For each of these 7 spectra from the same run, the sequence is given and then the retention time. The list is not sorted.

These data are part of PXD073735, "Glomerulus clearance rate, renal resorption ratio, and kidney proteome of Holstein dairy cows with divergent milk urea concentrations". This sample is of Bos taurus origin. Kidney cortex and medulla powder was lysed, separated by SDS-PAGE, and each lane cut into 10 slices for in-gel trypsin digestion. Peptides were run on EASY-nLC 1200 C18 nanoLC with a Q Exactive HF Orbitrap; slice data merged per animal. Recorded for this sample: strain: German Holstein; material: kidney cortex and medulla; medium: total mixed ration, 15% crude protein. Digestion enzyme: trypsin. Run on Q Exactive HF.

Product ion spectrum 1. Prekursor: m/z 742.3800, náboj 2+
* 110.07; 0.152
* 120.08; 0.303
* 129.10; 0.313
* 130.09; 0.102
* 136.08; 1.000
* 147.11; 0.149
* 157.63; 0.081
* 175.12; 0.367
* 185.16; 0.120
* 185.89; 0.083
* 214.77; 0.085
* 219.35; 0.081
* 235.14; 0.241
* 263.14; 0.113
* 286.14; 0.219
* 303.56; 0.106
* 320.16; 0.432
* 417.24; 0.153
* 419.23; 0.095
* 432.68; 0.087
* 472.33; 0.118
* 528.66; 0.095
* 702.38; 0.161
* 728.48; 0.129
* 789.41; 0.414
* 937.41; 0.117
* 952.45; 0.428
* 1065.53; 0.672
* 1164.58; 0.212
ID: GVYVLM[Dioxidation]SGLDLER
Chance of being right: 90%
Could also be: none
Peak assignments:
- a2, 129.10
- Y immonium, 136.08
- y1, 175.12
- internal-VY-CO, 235.14
- internal-VY, 263.14
- internal-GLD, 286.14
- b3, 320.16
- y3, 417.24
- b4, 419.23
- y6, 702.38
- y7, 789.41
- y8, 952.45
- y9, 1065.53
- y10, 1164.58
RT (min): 65.7

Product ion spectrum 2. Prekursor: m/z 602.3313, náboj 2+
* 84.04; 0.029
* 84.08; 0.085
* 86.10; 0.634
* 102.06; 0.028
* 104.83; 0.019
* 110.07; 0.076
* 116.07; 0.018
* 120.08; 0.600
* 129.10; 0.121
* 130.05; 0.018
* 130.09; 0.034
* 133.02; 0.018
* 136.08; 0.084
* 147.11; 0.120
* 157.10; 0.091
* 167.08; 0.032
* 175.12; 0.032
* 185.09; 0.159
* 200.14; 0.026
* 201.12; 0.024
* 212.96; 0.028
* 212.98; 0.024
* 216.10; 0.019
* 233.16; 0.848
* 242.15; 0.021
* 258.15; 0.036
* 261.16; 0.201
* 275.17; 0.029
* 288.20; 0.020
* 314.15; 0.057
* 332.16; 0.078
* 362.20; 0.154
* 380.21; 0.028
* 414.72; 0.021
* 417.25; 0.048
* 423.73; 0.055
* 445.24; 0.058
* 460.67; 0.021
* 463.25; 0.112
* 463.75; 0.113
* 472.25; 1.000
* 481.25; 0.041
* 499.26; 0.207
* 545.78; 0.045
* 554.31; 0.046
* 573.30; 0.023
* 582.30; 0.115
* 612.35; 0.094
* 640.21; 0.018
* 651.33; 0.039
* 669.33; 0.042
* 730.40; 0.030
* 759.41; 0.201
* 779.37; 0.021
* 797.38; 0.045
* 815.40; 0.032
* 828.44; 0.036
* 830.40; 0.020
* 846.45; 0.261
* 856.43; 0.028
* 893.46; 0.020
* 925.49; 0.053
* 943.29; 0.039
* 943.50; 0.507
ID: LFPSFIHSQK
Chance of being right: 99%
Could also be: none
Peak assignments:
- Q-NH3 immonium, 84.04
- K-NH3 immonium, 84.08
- L/I immonium, 86.10
- H immonium, 110.07
- F immonium, 120.08
- y1-H2O, 129.10
- y1-NH3, 130.09
- y1, 147.11
- internal-PS-CO, 157.10
- internal-PS-H2O, 167.08
- internal-PS, 185.09
- internal-SQ, 216.10
- a2, 233.16
- y2-NH3, 258.15
- b2, 261.16
- y2, 275.17
- internal-FPS-H2O, 314.15
- internal-FPS, 332.16
- y3, 362.20
- y6²⁺, 380.21
- y7-H2O²⁺, 414.72
- a4, 417.25
- y7²⁺, 423.73
- b4, 445.24
- y8-H2O²⁺, 463.25
- y8-H2O²⁺ isotope, 463.75
- y8²⁺, 472.25
- y4-H2O, 481.25
- y4, 499.26
- y9²⁺, 545.78
- internal-PSFIH, 582.30
- y5, 612.35
- internal-PSFIHS, 669.33
- y6, 759.41
- y7-H2O, 828.44
- y7, 846.45
- y8-H2O, 925.49
- y8, 943.50
RT (min): 70.1

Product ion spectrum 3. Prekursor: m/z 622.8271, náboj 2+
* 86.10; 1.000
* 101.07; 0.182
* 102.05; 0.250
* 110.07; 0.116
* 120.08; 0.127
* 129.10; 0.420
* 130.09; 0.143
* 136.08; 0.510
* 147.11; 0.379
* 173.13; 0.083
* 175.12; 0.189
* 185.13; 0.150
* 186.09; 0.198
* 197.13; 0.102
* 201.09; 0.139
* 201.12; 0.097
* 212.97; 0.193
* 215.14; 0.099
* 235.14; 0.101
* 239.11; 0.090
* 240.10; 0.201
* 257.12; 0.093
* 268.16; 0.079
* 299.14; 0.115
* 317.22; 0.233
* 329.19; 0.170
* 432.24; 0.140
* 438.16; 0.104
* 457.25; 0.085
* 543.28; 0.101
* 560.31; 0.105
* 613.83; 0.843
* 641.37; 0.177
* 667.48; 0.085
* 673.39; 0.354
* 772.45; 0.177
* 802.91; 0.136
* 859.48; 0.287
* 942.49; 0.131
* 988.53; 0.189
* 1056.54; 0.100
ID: QGAESVLQN[Deamidated]GLK
Chance of being right: 99%
Could also be: none
Peak assignments:
- L/I immonium, 86.10
- a1, 101.07
- E immonium, 102.05
- y1-H2O, 129.10
- y1-NH3, 130.09
- y1, 147.11
- b2, 186.09
- internal-AE, 201.09
- b3-H2O, 239.11
- b3-NH3, 240.10
- b3, 257.12
- y3, 317.22
- y4, 432.24
- y5-NH3, 543.28
- y5, 560.31
- prec-H2O²⁺, 613.83
- y6, 673.39
- y7, 772.45
- y8, 859.48
- y9, 988.53
RT (min): 41.6

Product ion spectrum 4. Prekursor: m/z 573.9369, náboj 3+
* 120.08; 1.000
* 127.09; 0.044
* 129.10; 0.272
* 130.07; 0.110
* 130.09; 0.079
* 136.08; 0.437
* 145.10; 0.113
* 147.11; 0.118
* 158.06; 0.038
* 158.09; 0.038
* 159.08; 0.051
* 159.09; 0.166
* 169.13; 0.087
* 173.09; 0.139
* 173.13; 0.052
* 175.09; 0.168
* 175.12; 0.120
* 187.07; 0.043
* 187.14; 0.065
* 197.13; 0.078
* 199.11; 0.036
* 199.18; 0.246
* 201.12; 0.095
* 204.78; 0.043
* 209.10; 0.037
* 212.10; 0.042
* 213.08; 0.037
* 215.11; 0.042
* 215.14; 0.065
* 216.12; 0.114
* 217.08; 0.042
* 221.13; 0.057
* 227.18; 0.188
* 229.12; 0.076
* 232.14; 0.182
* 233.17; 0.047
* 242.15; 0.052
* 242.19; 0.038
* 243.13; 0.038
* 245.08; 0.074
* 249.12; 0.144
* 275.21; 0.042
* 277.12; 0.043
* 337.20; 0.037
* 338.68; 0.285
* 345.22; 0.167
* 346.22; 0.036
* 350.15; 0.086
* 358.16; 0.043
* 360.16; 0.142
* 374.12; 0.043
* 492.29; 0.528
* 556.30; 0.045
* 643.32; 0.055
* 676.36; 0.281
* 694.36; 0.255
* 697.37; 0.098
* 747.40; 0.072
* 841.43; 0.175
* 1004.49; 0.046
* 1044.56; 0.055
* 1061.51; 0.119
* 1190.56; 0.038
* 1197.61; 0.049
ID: ATIDEEGYFW[Oxidation]FLGR
Chance of being right: 90%
Could also be: none
Peak assignments:
- F immonium, 120.08
- Y immonium, 136.08
- a2, 145.10
- y1-NH3, 158.09
- W immonium, 159.09
- b2, 173.09
- y1, 175.12
- internal-EG, 187.07
- internal-TI-CO, 187.14
- internal-TI-H2O, 197.13
- internal-ID-CO, 201.12
- y2-NH3, 215.11
- internal-TI, 215.14
- internal-DE-CO, 217.08
- internal-ID, 229.12
- y2, 232.14
- internal-DE, 245.08
- y3, 345.22
- internal-FW[Oxidation], 350.15
- internal-IDE, 358.16
- internal-DEE, 374.12
- y4, 492.29
- y5, 694.36
- y6, 841.43
- y7, 1004.49
- y8, 1061.51
- y9, 1190.56
RT (min): 81.1

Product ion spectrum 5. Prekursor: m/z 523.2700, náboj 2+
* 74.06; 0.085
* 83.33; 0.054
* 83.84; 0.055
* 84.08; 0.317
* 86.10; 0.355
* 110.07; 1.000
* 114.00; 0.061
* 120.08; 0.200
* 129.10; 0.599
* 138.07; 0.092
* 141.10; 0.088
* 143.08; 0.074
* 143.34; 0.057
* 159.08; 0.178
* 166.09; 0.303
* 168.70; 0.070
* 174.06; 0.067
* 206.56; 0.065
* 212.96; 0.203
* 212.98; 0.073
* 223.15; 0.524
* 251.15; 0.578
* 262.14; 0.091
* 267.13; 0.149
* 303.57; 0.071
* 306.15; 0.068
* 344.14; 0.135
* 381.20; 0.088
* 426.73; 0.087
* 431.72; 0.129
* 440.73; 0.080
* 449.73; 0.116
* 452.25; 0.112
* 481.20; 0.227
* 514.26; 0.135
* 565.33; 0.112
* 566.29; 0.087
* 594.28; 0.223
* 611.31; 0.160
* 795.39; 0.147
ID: HLDDLKGTF
Chance of being right: 98%
Could also be: none
Peak assignments:
- T immonium, 74.06
- K-NH3 immonium, 84.08
- L/I immonium, 86.10
- H immonium, 110.07
- F immonium, 120.08
- internal-GT, 159.08
- y1, 166.09
- a2, 223.15
- b2, 251.15
- y2, 267.13
- y3-H2O, 306.15
- internal-LDD, 344.14
- b7-H2O²⁺, 381.20
- b8-H2O²⁺, 431.72
- b8²⁺, 440.73
- y4, 452.25
- b4, 481.20
- prec-H2O²⁺, 514.26
- y5, 565.33
- a5, 566.29
- b5, 594.28
- y7, 795.39
RT (min): 41.0

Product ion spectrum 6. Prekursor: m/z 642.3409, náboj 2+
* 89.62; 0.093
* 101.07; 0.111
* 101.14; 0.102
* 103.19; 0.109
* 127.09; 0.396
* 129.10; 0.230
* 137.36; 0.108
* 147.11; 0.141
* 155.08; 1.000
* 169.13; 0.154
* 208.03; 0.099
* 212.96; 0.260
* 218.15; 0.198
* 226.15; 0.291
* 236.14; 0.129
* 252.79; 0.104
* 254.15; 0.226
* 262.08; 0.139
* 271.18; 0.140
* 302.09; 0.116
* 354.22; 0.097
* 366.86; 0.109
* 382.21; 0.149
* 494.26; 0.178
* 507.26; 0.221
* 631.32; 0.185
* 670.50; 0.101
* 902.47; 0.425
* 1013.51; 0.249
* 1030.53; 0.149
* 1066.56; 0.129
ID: GPVQGTIHFEAK
Chance of being right: 99%
Could also be: none
Peak assignments:
- Q immonium, 101.07
- a2, 127.09
- y1-H2O, 129.10
- y1, 147.11
- b2, 155.08
- y2, 218.15
- a3, 226.15
- b3-H2O, 236.14
- b3, 254.15
- a4, 354.22
- b4, 382.21
- y4, 494.26
- y5, 631.32
- y8, 902.47
- y9-NH3, 1013.51
- y9, 1030.53
RT (min): 39.0

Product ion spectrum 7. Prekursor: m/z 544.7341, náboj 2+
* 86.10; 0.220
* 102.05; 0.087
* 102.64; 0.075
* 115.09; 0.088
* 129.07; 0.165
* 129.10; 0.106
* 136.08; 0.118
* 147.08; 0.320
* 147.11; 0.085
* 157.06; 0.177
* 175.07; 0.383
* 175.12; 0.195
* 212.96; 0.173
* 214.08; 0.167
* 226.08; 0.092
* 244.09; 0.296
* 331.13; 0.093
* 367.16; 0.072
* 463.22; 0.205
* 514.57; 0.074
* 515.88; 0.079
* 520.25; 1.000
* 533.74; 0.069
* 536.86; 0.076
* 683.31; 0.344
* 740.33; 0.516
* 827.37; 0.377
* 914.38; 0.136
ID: SSSSGYGGGSSR
Chance of being right: 99%
Could also be: none
Peak assignments:
- Y immonium, 136.08
- a2, 147.08
- b2-H2O, 157.06
- b2, 175.07
- y1, 175.12
- b3-H2O, 244.09
- b4-H2O, 331.13
- y5, 463.22
- y6, 520.25
- y7, 683.31
- y8, 740.33
- y9, 827.37
RT (min): 8.3